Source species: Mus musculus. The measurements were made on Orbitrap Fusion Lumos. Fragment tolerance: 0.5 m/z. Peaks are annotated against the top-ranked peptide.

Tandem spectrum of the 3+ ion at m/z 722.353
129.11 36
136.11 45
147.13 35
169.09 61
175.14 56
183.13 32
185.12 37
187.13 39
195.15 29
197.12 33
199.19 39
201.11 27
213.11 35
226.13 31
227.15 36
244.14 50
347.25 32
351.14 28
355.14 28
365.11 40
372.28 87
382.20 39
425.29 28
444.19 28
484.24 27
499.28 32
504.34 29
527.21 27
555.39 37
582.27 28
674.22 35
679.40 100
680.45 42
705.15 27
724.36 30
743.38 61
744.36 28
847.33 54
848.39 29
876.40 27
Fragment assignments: no ion series assigned
Best candidate: no confident match